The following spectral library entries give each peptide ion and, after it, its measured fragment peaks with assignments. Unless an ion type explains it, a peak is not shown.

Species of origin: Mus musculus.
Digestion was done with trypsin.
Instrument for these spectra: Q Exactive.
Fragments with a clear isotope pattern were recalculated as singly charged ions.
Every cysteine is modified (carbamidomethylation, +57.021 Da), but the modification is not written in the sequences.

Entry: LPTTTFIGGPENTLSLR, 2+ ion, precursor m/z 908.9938
171.1125 4 int IG
175.1196 10 y1
181.0975 6 int PT-H2O
183.1495 9 a2
185.0925 5 int TT-H2O
199.1081 8 int PT
203.1026 2 int TT
211.1448 9 b2
249.1239 3 int TF
282.1451 16 int PTT-H2O
288.2029 2 y2
294.1815 3 b3-H2O
300.1553 5 int PTT
312.1924 5 b3
362.2092 1 int TFI
375.2356 4 y3
395.2304 3 b4-H2O
401.2041 4 int PTTT
413.2397 2 b4
486.2957 1 a5
488.3201 2 y4
496.2777 5 b5-H2O
514.2844 2 b5
548.2740 7 int PTTTF
589.3640 2 y5
633.3631 6 a6
643.3466 4 b6-H2O
661.3593 4 b6
703.4092 6 y6
929.5070 14 y8
986.5286 24 y9
1026.5298 4 y10-NH3
1043.5497 100 y10
1156.6346 47 y11
1303.7025 35 y12
1404.7501 19 y13
1505.7981 10 y14
1606.8398 6 y15
1607.8563 6 y15 13C
Match probability: 99%